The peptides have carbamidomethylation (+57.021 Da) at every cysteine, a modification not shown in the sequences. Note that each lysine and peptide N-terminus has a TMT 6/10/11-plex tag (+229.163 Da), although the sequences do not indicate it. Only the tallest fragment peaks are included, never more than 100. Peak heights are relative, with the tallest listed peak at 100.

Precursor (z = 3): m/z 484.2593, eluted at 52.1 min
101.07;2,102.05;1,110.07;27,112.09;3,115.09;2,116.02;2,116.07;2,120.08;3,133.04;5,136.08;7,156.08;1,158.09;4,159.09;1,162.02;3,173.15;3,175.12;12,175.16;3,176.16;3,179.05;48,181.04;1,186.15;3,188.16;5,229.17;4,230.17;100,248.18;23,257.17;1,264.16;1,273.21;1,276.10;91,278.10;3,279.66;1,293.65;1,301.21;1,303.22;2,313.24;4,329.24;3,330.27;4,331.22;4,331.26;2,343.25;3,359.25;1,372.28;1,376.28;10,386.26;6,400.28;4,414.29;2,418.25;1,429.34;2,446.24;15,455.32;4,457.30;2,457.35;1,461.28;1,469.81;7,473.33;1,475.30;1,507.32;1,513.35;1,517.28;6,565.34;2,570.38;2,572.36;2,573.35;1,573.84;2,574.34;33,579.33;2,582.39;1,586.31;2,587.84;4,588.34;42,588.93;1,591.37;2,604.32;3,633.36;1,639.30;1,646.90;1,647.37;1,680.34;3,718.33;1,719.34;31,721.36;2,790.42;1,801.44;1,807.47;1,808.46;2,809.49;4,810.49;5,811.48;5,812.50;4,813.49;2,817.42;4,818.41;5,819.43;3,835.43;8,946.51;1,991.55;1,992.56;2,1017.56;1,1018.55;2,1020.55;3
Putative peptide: TDASDVKPC - 99%
Modified residues: only the fixed ones
Formula: C55[13C]8H105N13[15N]2O21S
Precursor mass error: +1.5 ppm
Intensity explained: 55%
Cleavages seen: 8 of 8
Organism: Bos taurus
Observed mass: 1449.756 Da
Assigned peaks: 133.04 C(cam) immonium | 179.05 y1 | 230.17 tag ion | 276.10 y2 | 303.22 a1 | 331.22 b1 | 418.25 a2 | 446.24 b2 | 517.28 b3 | 572.36 internal-DVK | 579.33 b7-18^2+ | 586.31 b4-18 | 588.34 b7^2+ | 604.32 b4 | 633.36 y3 | 719.34 b5 | 818.41 b6

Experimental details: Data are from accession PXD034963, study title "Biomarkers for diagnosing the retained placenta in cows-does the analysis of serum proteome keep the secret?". Sample origin: Bos taurus. Conditions of this sample: material: serum; time: 12-24 h after calving; mixed groups: retained placenta and physiologic puerperium samples plus pooled internal standard. The proteins had been digested by trypsin. Measured on Q Exactive.